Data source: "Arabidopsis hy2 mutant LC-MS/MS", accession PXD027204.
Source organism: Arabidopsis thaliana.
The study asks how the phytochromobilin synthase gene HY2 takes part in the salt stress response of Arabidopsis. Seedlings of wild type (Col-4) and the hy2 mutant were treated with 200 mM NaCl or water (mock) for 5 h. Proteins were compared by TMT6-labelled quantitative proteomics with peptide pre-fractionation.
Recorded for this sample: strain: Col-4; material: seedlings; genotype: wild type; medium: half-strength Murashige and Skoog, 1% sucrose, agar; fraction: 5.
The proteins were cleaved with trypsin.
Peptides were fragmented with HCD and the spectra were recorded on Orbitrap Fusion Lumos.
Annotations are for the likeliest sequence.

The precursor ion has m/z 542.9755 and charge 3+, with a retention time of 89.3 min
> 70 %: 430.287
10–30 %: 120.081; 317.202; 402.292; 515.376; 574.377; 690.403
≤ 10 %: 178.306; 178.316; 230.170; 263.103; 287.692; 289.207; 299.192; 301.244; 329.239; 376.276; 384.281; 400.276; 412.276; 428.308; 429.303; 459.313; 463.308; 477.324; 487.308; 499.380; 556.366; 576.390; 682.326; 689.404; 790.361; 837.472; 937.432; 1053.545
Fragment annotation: y1 376.276 | y2 477.324 | y3 574.377 | y3²⁺ 287.692 | y4 689.404 | b1 329.239 | b2 428.308 | b4 690.403 | b5 837.472 | b7 1053.545 | y2-H2O 459.313 | y3-H2O 556.366 | a1 301.244 | immonium F 120.081 | intact tag 230.170
Likeliest peptide: (+229.16)-VVFDFTDPTK(+229.16)
Match confidence: 0.99
Mods: a TMT 6/10/11-plex tag on the N-terminus and a TMT 6/10/11-plex tag on K10 | Molecular formula: C71[13C]8H121N13[15N]2O21 | Explained intensity: 32% | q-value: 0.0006